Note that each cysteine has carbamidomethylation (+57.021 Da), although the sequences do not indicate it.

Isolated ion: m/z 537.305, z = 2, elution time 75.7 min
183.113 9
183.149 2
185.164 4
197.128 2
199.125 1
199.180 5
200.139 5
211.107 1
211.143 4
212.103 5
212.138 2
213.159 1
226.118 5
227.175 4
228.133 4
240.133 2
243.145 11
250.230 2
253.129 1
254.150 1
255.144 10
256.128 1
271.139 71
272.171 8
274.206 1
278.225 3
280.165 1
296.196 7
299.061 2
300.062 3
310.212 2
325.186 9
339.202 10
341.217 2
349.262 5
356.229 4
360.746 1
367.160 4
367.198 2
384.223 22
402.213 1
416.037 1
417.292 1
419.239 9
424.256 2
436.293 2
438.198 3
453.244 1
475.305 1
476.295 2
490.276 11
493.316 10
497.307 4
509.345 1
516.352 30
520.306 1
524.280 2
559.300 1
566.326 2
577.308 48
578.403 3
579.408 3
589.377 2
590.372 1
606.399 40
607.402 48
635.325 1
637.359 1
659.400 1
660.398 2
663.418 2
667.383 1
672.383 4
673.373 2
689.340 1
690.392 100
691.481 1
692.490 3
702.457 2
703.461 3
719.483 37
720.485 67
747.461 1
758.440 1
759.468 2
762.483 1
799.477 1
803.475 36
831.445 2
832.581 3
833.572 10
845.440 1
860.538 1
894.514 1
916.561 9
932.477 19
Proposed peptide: [Carbamyl]-NLILSAFPR (prob. 99%)
Formula: C49H80N14O13 | Calculated monoisotopic mass: 1072.6029 Da | Bonds covered: 7 of 8 | From protein: CCR4-NOT transcription complex subunit 1 (CNOT1, A5YKK6) | Species: Homo sapiens | Residues the ladder does not order: P8-R9
Assignments: y6 = 690.39; b2 = 271.14; y5 = 577.31; y7 = 803.48; b3 = 384.22; a2 = 243.15; y4 = 490.28; y2-17 = 255.14; y3 = 419.24; y8 = 916.56; y2 = 272.17; int(LI-28) = 199.18; a3 = 356.23; b4 = 497.31; int(LI) = 227.18; y6-18 = 672.38; b5-18 = 566.33; b3-17 = 367.20; b2-18 = 253.13; y3-17 = 402.21; b6-18 = 637.36; y5-18 = 559.30

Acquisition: The origin of the sample is Homo sapiens. BT-474 cell lysates digested; full proteome fractionated by hydrophilic strong anion exchange (24 fractions) and phosphopeptides enriched and fractionated (4 fractions); LC-MS/MS on a Q Exactive. Sample conditions: strain: BT-474; material: cultured breast cancer cells; extract: full proteome, hydrophilic strong anion exchange fractionation; fraction: 1. Cleavage enzyme: trypsin. Fragmentation mode: HCD.